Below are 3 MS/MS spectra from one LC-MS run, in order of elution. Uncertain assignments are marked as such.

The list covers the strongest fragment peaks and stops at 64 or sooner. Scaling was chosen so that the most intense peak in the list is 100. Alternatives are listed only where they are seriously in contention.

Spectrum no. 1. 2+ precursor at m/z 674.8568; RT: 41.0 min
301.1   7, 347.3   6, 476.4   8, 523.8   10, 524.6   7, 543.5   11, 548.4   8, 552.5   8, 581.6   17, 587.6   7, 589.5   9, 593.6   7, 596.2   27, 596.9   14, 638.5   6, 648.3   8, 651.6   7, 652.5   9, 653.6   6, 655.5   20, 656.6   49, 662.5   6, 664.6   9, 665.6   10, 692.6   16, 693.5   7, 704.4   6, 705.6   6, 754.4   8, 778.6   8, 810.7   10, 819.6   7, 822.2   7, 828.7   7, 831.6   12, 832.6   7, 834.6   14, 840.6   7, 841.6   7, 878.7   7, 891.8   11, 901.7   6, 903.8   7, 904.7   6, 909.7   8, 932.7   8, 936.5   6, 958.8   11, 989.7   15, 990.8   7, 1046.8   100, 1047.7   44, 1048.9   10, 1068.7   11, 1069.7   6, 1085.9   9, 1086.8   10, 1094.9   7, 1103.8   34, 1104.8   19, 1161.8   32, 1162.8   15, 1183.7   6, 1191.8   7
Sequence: MLN[Deamidated]GTELLESIK
P(correct): 65%
Neutral mass: 1347.699 Da
Peak labels: 347.3 = y3+; 476.4 = y4+; 589.5 = y5+; 831.6 = y7+; 932.7 = y8+; 989.7 = y9+; 832.6 = y7+ isotope; 990.8 = y9+ isotope

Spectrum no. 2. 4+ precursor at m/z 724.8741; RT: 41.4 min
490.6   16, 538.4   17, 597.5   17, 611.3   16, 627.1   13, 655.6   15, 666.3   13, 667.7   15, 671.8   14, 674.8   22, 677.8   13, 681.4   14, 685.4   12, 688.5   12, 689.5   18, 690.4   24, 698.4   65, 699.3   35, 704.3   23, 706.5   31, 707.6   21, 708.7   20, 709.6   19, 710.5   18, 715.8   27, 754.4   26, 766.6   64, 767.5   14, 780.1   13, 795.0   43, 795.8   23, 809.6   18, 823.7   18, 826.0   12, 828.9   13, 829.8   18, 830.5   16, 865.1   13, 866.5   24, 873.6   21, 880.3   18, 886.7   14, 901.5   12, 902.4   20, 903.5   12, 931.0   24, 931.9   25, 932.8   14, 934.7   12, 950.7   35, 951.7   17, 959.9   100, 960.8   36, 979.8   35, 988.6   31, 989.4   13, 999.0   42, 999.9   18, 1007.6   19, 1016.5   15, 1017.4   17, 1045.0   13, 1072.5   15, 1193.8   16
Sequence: [Carbamidomethyl]-LKNPDIQIGDTIYKPIEFSEEFSR
P(correct): 45%
Could also be: LKNPD[Carbamidomethyl]IQIGDTIYKPIEFSEEFSR (prob. 10%); LK[Carbamidomethyl]NPDIQIGDTIYKPIEFSEEFSR (prob. 5%); LKNPDIQIGD[Carbamidomethyl]TIYKPIEFSEEFSR (prob. 5%)
Neutral mass: 2895.467 Da
Peak labels (best match): 538.4 = y4+; 754.4 = y6+; 901.5 = y7+; 766.6 = y12++; 873.6 = y14++; 931.0 = y15++; 959.9 = y16++; 866.5 = b7+; 979.8 = b8+; 490.6 = b8++; 627.1 = b11++; 999.0 = b17++; 828.9 = b14++ or y21+++

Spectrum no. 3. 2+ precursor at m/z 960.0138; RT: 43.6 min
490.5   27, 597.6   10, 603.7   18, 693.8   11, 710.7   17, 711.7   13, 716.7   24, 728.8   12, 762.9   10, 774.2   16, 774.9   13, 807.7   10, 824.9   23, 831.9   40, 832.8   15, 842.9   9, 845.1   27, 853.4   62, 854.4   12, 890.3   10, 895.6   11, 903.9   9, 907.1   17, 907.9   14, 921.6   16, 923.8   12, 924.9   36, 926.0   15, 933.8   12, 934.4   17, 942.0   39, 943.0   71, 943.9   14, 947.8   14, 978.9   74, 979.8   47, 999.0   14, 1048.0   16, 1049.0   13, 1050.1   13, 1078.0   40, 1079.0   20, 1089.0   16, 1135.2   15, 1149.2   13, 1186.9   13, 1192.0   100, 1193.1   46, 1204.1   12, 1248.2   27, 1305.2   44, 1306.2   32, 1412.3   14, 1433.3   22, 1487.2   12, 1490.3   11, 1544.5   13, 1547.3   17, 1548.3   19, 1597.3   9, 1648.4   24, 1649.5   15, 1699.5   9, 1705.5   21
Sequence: unassigned
Neutral mass: 1918.013 Da

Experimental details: The study's record names Mycoplasmoides genitalium G37 and Mycoplasma mycoides subsp. capri str. GM12. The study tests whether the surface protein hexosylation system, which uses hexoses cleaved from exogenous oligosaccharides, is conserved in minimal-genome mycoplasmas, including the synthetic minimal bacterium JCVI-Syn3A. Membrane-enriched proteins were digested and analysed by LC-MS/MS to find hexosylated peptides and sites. Sample conditions: strain: JCVI-Syn3A; material: membrane-enriched cell fraction; genotype: synthetic minimal genome; medium: SP4 medium with 3 mg/mL maltose; time: stationary phase; extract: trypsin/Lys-C digest, C18 cleanup. The protein sample was treated with trypsin for digestion. Spectra were acquired on LTQ Orbitrap Velos Pro. Low-resolution MS/MS; allow 0.5 m/z on fragment masses.